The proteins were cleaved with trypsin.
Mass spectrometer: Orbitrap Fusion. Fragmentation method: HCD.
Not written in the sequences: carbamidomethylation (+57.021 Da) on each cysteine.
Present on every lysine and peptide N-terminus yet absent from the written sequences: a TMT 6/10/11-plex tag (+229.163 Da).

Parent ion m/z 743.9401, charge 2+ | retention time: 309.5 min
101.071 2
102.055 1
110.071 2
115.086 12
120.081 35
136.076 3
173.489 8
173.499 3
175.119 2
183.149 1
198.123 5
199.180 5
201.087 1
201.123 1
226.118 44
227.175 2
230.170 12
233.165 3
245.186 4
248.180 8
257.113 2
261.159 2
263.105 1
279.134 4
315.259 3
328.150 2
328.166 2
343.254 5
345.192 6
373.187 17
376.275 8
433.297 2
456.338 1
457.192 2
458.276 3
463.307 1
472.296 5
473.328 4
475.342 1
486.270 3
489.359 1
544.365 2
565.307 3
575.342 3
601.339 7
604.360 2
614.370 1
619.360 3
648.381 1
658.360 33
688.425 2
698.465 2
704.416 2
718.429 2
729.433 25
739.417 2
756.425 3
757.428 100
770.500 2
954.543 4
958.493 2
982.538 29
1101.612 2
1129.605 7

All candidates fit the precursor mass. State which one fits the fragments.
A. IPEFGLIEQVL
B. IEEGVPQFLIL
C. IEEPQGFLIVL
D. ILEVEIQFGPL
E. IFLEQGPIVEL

B, IEEGVPQFLIL.

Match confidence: 0.99
Interpreted peaks:
  245.186 y2
  343.254 b1
  472.296 b2
  601.339 b3
  658.360 b4
  757.428 b5
  982.538 b7
  1129.605 b8
  227.175 y2-H2O
  739.417 b5-H2O
  315.259 a1
  729.433 a5
  954.543 a7
  1101.612 a8
  198.123 internal-PQ-CO
  226.118 internal-PQ
  233.165 internal-FL-CO
  261.159 internal-FL
  373.187 internal-PQF
  486.270 internal-PQFL
  101.071 imm(Q)
  102.055 imm(E)
  120.081 imm(F)
  230.170 cleaved tag